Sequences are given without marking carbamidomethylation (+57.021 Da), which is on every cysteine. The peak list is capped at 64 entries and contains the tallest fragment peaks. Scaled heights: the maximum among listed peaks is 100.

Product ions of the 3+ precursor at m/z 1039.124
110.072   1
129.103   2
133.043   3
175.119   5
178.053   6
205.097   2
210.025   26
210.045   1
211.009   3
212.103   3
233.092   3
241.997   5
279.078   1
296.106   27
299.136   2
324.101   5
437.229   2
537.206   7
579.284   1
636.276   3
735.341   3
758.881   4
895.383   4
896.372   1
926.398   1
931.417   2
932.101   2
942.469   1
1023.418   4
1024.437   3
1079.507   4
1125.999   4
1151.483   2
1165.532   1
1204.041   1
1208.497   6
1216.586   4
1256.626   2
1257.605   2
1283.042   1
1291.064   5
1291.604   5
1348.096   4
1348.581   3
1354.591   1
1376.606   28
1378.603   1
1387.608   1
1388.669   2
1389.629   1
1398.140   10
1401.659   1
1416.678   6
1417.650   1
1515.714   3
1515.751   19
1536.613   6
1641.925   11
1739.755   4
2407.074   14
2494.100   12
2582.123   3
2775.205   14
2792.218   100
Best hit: CYPNSSGVYRPAGAVCPAGQQCVVSCDR
Conf.: near certain, 99%
Mods: only the fixed ones; Calculated mass: 3114.3528 Da; Protein match: Uncharacterized protein (ACA1_074730, L8HHH3); Protein positions: 157-184; Species: Acanthamoeba castellanii; Precursor neutral mass: 3114.350 Da; Stretches of unproven order: C1-Y2, G7-V8, Y9-V15, P17-A18, S25-D27
Peaks accounted for:
110.072   1 [n/a]
129.103   2 [n/a]
133.043   3 [a1]
175.119   5 [y1]
178.053   6 [n/a]
205.097   2 [n/a]
210.025   26 [n/a]
210.045   1 [n/a]
211.009   3 [n/a]
212.103   3 [internal-PN]
233.092   3 [n/a]
241.997   5 [n/a]
279.078   1 [n/a]
296.106   27 [a2]
299.136   2 [n/a]
324.101   5 [b2]
437.229   2 [n/a]
537.206   7 [y4]
579.284   1 [n/a]
636.276   3 [y5]
735.341   3 [y6]
758.881   4 [n/a]
895.383   4 [y7]
896.372   1 [n/a]
926.398   1 [n/a]
931.417   2 [y26^3]
932.101   2 [n/a]
942.469   1 [n/a]
1023.418   4 [y8]
1024.437   3 [n/a]
1079.507   4 [n/a]
1125.999   4 [y20^2]
1151.483   2 [y9]
1165.532   1 [n/a]
1204.041   1 [y22^2]
1208.497   6 [y10]
1216.586   4 [n/a]
1256.626   2 [n/a]
1257.605   2 [n/a]
1283.042   1 [n/a]
1291.064   5 [y24^2]
1291.604   5 [n/a]
1348.096   4 [y25^2]
1348.581   3 [n/a]
1354.591   1 [n/a]
1376.606   28 [y12]
1378.603   1 [n/a]
1387.608   1 [y26-18^2]
1388.669   2 [n/a]
1389.629   1 [n/a]
1398.140   10 [n/a]
1401.659   1 [n/a]
1416.678   6 [n/a]
1417.650   1 [n/a]
1515.714   3 [n/a]
1515.751   19 [n/a]
1536.613   6 [y13]
1641.925   11 [n/a]
1739.755   4 [b16]
2407.074   14 [y22]
2494.100   12 [y23]
2582.123   3 [n/a]
2775.205   14 [y26-17]
2792.218   100 [y26]

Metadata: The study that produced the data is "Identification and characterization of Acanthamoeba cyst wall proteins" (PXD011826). Sample organism: Acanthamoeba castellanii str. Neff. The sample: strain: Neff; material: purified mature cyst walls. Protease: trypsin.